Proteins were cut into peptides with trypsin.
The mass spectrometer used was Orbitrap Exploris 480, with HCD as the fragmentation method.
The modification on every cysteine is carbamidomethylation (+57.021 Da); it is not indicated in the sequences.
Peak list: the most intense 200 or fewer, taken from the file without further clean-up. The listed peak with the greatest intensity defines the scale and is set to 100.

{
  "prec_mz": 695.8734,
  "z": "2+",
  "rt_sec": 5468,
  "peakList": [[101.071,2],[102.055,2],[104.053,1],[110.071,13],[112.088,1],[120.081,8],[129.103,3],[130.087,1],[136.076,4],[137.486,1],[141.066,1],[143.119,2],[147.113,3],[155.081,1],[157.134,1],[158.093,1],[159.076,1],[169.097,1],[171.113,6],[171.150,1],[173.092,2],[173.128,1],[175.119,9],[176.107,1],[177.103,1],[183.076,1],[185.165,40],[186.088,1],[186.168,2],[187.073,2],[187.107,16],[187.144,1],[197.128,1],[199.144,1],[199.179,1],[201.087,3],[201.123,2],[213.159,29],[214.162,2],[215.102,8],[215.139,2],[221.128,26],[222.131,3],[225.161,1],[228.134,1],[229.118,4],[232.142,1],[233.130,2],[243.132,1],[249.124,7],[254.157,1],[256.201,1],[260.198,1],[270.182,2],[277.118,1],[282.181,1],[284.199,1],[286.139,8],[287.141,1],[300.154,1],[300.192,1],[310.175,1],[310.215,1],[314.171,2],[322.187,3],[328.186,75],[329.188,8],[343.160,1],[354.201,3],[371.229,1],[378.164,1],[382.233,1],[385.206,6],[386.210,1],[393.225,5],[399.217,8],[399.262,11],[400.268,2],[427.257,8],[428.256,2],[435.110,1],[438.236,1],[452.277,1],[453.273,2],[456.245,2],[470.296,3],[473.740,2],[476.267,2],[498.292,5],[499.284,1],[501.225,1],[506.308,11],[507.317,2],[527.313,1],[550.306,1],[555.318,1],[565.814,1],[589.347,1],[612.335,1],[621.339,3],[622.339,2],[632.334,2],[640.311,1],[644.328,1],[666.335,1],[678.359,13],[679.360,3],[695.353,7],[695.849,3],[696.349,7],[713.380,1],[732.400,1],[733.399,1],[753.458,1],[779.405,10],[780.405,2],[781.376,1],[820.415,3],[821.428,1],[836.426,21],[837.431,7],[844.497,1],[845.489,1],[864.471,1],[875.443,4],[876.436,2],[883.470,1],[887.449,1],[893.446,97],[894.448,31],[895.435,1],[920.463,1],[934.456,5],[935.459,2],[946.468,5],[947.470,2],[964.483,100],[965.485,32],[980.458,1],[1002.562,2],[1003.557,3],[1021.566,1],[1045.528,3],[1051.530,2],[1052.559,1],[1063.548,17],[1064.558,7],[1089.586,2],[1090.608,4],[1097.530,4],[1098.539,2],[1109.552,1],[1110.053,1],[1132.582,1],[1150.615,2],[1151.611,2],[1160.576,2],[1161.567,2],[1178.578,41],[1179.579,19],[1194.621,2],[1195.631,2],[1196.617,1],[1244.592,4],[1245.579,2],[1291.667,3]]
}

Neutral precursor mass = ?
Multiplying (m/z − 1.00728) by 2 gives a neutral mass of 1389.732 Da.

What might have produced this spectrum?
1. VLDVAGGTGDIAFR, very strong, 99%

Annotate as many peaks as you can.
175.119 y1 | 322.187 y2 | 393.225 y3 | 506.308 y4 | 621.339 y5 | 678.359 y6 | 779.405 y7 | 836.426 y8 | 893.446 y9 | 964.483 y10 | 1063.548 y11 | 1178.578 y12 | 1291.667 y13 | 213.159 b2 | 328.186 b3 | 427.257 b4 | 498.292 b5 | 555.318 b6 | 612.335 b7 | 713.380 b8 | 158.093 y1-NH3 | 875.443 y9-H2O | 946.468 y10-H2O | 473.740 y10-H2O++ | 1160.576 y12-H2O | 310.175 b3-H2O | 185.165 a2 | 300.192 a3 | 399.262 a4 | 470.296 a5 | 141.066 int GT-H2O | 143.119 int VA-CO | 159.076 int GT | 171.113 int VA | 186.088 int AGG | 187.107 int DV-CO | 201.123 int LD-CO | 215.102 int DV | 228.134 int VAG | 229.118 int LD | 286.139 int DVA | 300.154 int DIA | 343.160 int DVAG | 112.088 imm. R-NH3 | 120.081 imm. F | 186.168 a2 13C | 214.162 b2 13C | 287.141 int DVA 13C | 329.188 b3 13C | 400.268 a4 13C | 428.256 b4 13C | 622.339 y5 13C | 679.360 y6 13C | 780.405 y7 13C | 837.431 y8 13C | 894.448 y9 13C | 947.470 y10-H2O 13C | 965.485 y10 13C | 1064.558 y11 13C | 1179.579 y12 13C
Probably co-isolated: TFEALEGANRPIVHFYNSTSELQR (4+), giving 249.124 b2 | 378.164 b3 | 632.334 y5 | 820.415 y7 | 934.456 y8 | 1244.592 y10